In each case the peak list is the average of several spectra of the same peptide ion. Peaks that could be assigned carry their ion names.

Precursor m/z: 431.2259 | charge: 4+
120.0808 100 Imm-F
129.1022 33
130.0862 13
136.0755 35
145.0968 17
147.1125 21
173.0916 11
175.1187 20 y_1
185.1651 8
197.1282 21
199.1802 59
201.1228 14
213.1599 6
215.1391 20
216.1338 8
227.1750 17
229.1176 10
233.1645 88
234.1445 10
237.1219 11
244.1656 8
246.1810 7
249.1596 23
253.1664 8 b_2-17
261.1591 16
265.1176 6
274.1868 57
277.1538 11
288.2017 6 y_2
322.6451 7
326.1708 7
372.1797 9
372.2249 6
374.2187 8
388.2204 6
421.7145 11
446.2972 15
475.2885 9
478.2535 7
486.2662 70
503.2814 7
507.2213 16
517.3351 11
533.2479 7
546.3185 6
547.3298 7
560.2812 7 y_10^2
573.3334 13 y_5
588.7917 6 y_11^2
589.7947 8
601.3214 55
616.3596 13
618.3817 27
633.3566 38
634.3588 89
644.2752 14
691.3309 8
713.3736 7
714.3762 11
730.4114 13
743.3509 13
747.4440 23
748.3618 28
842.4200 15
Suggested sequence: IRFEGN(deam)DTSKDAVLR
Probability correct: 90%
Theoretical neutral mass: 1720.8744 Da | Backbone bonds with an ion: 5 of 14 | Organism: Escherichia coli | Residues whose order the peaks leave open: I1-E4, N6-K10, D11-V13

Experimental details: Sample organism: Escherichia coli. Fragmentation | HCD.